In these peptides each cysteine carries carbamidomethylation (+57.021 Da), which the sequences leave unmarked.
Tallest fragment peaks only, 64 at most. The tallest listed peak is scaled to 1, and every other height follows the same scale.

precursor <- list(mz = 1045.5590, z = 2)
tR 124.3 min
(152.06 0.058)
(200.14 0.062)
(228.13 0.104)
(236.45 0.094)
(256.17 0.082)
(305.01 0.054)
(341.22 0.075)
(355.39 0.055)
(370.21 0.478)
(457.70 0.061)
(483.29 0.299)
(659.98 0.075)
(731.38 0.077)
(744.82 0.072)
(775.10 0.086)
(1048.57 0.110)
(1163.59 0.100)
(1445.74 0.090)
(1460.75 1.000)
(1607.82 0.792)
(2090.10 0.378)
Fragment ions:
mz,ion
200.14,LN-CO internal
228.13,LN internal
256.17,b2
341.22,LNI internal
370.21,b3
483.29,b4
1048.57,y10
1163.59,y11
1460.75,y14
1607.82,y15
Best match: [Carbamyl]-VLNIFPSIDTGVCAASVRK
How sure: 40%
Precursor neutral mass: 2089.103 Da

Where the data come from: The biological material was derived from Salmonella enterica subsp. enterica serovar Typhimurium str. 14028S. Proteins were subjected to digestion with trypsin. Acquisition instrument: Q Exactive.